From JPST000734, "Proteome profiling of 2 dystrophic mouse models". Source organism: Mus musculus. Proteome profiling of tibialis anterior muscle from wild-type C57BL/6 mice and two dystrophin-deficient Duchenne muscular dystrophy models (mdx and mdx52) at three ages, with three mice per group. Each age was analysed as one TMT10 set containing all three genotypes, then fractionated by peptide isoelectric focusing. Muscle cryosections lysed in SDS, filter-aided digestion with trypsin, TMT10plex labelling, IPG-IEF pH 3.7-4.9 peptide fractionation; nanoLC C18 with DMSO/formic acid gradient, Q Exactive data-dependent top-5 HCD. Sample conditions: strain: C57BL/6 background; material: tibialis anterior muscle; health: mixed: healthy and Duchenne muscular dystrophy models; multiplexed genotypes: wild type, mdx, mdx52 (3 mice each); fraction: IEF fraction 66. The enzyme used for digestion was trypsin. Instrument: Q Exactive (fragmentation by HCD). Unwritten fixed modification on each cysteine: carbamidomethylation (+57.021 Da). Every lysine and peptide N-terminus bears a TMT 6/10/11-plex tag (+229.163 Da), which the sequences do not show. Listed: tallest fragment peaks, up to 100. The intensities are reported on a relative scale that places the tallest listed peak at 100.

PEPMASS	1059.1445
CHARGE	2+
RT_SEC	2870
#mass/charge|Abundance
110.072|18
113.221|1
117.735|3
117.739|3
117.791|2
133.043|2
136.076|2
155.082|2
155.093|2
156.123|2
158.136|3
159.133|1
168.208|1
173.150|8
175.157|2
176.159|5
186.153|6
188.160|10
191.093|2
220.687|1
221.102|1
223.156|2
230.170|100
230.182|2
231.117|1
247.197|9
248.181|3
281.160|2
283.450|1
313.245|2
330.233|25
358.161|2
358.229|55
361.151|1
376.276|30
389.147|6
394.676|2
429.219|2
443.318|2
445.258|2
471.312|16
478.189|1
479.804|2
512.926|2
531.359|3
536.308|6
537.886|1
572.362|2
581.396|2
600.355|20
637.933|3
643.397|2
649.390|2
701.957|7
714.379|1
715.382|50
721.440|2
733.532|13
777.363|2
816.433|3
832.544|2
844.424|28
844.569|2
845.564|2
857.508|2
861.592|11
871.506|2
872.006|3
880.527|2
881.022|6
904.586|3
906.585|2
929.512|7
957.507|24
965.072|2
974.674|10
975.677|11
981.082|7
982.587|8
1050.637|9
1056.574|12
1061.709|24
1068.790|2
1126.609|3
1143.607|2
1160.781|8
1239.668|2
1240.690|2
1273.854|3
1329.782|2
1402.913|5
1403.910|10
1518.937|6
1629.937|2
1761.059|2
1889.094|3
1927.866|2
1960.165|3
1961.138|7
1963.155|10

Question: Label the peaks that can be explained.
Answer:
m/z 376.276: y1 +K
m/z 733.532: y2 +K
m/z 861.592: y3 +Q
m/z 974.674: y4 +L
m/z 1061.709: y5 +S
m/z 1160.781: y6 +V
m/z 1273.854: y7 +L
m/z 1402.913: y8 +E
m/z 701.957: y8^2+
m/z 880.527: y11^2+ +LED
m/z 358.229: b1 +Q
m/z 471.312: b2 +L
m/z 600.355: b3 +E
m/z 715.382: b4 +D
m/z 844.424: b5 +E
m/z 957.507: b6 +L
m/z 1056.574: b7 +V
m/z 1143.607: b8 +S
m/z 871.506: b11^2+ +LQK
m/z 844.569: y3-NH3
m/z 1629.937: y10-NH3
m/z 1239.668: b9-NH3
m/z 330.233: a1
m/z 443.318: a2
m/z 572.362: a3
m/z 816.433: a5
m/z 929.512: a6
m/z 1050.637: precursor-NH3^2+
m/z 358.161: internal LED
m/z 230.170: tag ion
m/z 872.006: b11^2+ 13C
m/z 975.677: y4 13C

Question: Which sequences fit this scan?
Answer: QLEDELVSLQKK (99%)

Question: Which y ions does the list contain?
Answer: y1, y2, y3, y4, y5, y6, y7, y8 and y11.

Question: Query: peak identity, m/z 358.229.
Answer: At m/z 358.229 the ion is b1, which denotes the first residue (Q), charge 1+.

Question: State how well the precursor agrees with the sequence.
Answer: Expected m/z 1059.1429; deviation +1.5 ppm.